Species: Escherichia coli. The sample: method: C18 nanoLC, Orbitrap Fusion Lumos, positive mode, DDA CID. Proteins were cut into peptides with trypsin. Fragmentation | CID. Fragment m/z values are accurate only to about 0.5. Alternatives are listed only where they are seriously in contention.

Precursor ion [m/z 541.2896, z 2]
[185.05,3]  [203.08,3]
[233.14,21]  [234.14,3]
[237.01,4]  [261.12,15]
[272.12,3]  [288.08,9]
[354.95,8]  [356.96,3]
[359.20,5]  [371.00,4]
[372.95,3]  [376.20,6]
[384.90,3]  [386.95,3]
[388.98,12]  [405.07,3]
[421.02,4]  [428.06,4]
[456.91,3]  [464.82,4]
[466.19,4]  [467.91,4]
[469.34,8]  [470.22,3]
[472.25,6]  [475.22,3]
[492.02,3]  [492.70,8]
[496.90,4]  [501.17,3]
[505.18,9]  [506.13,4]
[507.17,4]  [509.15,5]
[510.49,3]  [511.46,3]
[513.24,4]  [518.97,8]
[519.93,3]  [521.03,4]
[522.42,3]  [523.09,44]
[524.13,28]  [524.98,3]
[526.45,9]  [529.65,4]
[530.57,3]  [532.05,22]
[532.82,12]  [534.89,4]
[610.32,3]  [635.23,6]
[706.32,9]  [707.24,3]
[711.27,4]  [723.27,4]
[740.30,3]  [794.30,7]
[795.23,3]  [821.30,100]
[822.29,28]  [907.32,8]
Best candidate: FIDAM(+31.99)LAIR
P(correct): 90%
Lower-ranked matches: -
Mods: dioxidation on M5
Formula: C48H80N12O14S
Theoretical neutral mass: 1080.5638 Da
Error: +0.8 ppm
Share of listed intensity explained: 49%
Backbone bonds with an ion: 7 of 8
Protein: Glycine dehydrogenase (decarboxylating) (gcvP, Q8XD33)
Residues: 871-879
Residues the ladder does not order: F1-I2
Explained peaks: {"233.14": "a2+", "261.12": "b2+", "288.08": "y2+", "359.20": "y3+", "376.20": "b3+", "472.25": "y4+", "532.05": "parent-H2O++", "610.32": "b5+", "635.23": "y5+", "706.32": "y6+", "707.24": "y6+ isotope", "723.27": "b6+", "794.30": "b7+", "795.23": "b7+ isotope", "821.30": "y7+", "822.29": "y7+ isotope", "907.32": "b8+"}